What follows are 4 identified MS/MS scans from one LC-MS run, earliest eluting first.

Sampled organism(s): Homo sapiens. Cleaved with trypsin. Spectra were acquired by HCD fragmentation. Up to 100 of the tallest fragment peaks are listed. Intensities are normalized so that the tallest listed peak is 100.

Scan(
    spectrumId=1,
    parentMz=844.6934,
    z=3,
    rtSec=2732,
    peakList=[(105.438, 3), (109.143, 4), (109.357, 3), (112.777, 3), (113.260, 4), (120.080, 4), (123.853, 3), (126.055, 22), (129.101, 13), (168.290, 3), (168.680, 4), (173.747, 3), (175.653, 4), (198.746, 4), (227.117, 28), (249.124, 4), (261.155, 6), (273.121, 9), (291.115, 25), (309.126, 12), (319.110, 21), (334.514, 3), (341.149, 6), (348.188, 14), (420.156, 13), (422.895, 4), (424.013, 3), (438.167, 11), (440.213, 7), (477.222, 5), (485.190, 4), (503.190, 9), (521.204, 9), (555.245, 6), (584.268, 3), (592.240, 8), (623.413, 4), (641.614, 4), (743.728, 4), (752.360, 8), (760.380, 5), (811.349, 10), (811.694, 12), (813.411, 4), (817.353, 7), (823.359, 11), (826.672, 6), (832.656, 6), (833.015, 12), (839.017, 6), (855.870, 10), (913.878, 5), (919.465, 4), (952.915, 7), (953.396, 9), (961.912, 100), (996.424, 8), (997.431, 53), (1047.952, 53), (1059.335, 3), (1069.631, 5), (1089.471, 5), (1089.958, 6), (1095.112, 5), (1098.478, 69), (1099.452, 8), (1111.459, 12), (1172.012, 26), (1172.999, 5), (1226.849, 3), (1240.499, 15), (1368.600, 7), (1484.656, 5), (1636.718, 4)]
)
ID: (+42.01)-M(+15.99)FTTAPDQVDKEDEDFQESNK
Confidence: 99%
Identified fragments: 120.080 is imm F | 129.101 is y1-H2O | 249.124 is internal FT | 261.155 is y2 | 273.121 is b2-CH4SO | 309.126 is a2 | 319.110 is b2-H2O | 348.188 is y3 | 420.156 is b3-H2O | 438.167 is b3 | 440.213 is internal PDQV | 477.222 is y4 | 521.204 is b4-H2O | 592.240 is b5-H2O | 752.360 is y6 | 823.359 is precursor-CH4SO³⁺ | 839.017 is precursor-NH3³⁺ | 855.870 is y14²⁺ | 952.915 is y16-H2O²⁺ | 953.396 is y16-NH3²⁺ | 961.912 is y16²⁺ | 996.424 is y8 | 997.431 is y17²⁺ | 1047.952 is y18²⁺ | 1089.471 is y19-H2O²⁺ | 1089.958 is y19-NH3²⁺ | 1098.478 is y19²⁺ | 1111.459 is y9 | 1172.012 is y20²⁺ | 1240.499 is y10 | 1368.600 is y11

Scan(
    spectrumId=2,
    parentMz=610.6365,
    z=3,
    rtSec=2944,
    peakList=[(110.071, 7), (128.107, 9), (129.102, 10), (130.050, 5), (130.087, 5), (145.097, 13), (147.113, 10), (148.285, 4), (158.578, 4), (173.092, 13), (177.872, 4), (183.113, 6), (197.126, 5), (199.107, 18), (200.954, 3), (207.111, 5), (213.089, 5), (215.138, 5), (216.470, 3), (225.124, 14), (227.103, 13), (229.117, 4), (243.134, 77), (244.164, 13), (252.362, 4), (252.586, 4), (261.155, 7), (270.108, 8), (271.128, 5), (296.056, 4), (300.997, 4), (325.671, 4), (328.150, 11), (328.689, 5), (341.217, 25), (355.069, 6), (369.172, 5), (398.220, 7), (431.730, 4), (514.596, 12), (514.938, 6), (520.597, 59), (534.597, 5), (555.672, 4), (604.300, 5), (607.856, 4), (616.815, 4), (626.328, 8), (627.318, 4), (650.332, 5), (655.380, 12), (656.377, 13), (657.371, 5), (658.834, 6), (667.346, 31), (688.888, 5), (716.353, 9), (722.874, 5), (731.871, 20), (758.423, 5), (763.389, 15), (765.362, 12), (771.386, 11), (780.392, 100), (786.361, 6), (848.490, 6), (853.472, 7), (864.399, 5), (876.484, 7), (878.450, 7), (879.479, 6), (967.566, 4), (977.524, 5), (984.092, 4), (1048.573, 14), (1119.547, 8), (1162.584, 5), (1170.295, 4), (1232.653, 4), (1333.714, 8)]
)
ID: (+42.01)-DLPETLNELHLDHNK
Confidence: 99%
Identified fragments: 110.071 is imm H | 129.102 is y1-H2O | 130.050 is a1 | 130.087 is y1-NH3 | 147.113 is y1 | 197.126 is internal TL-H2O | 199.107 is internal PE-CO | 215.138 is internal TL | 227.103 is internal PE | 229.117 is internal LD | 243.134 is a2 | 261.155 is y2 | 271.128 is b2 | 328.150 is internal PET | 398.220 is y3 | 520.597 is y13³⁺ | 616.815 is y10²⁺ | 626.328 is y5 | 650.332 is b11-H2O²⁺ | 658.834 is y11-NH3²⁺ | 667.346 is y11²⁺ | 722.874 is y12-H2O²⁺ | 731.871 is y12²⁺ | 763.389 is y6 | 771.386 is y13-H2O²⁺ | 780.392 is y13²⁺ | 876.484 is y7 | 1119.547 is y9 | 1232.653 is y10

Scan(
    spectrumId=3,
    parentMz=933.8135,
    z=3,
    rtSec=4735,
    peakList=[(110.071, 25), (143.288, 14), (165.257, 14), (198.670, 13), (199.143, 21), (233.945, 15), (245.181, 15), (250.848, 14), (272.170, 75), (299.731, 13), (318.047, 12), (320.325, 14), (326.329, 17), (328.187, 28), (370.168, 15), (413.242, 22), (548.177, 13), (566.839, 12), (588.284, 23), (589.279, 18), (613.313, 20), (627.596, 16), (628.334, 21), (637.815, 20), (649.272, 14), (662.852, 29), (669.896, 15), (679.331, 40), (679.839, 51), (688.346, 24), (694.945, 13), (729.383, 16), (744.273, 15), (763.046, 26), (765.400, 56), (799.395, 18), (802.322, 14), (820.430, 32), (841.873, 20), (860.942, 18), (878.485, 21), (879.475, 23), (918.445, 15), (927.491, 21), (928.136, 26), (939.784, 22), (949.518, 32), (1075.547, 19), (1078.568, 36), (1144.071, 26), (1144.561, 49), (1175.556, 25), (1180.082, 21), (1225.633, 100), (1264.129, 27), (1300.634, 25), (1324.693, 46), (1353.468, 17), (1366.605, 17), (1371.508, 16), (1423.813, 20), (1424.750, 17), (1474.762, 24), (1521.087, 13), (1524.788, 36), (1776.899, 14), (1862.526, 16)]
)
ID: VVEIAHGNPEEVTVVFEALHNLEPR isolated at M+1
Confidence: 90%
Identified fragments: 110.071 is imm H | 199.143 is b2 | 272.170 is y2 | 328.187 is b3 | 588.284 is b11²⁺ | 613.313 is y10²⁺ | 628.334 is y5 | 637.815 is b12²⁺ | 662.852 is y11²⁺ | 679.331 is b13-H2O²⁺ | 679.839 is b13-NH3²⁺ | 688.346 is b13²⁺ | 765.400 is y6 | 820.430 is b8 | 860.942 is b16²⁺ | 878.485 is y7 | 927.491 is precursor-H2O³⁺ | 949.518 is y8 | 1075.547 is y19²⁺ | 1078.568 is y9 | 1144.071 is y20²⁺ | 1175.556 is b11 | 1225.633 is y10 | 1264.129 is b23²⁺ | 1300.634 is y23²⁺ | 1324.693 is y11 | 1474.762 is b14 | 1524.788 is y13

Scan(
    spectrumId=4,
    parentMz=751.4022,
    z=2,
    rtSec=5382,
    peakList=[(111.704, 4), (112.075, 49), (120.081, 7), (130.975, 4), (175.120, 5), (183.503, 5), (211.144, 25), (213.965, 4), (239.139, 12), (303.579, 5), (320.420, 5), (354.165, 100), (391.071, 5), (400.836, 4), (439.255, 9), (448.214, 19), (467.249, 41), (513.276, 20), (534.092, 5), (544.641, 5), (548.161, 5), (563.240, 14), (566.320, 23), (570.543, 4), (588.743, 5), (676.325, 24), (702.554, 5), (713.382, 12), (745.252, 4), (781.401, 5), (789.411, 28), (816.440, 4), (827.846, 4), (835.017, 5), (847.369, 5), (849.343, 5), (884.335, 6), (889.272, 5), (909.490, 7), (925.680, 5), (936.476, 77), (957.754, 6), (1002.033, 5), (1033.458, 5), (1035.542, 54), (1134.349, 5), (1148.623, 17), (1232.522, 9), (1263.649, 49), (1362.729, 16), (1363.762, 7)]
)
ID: (+42.01)-PVDIVFLLDGSER
Confidence: 90%
Identified fragments: 112.075 is a1 | 120.081 is imm F | 175.120 is y1 | 211.144 is a2 | 239.139 is b2 | 354.165 is b3 | 439.255 is a4 | 448.214 is y4 | 467.249 is b4 | 563.240 is y5 | 566.320 is b5 | 676.325 is y6 | 713.382 is b6 | 789.411 is y7 | 936.476 is y8 | 1035.542 is y9 | 1148.623 is y10 | 1263.649 is y11 | 1362.729 is y12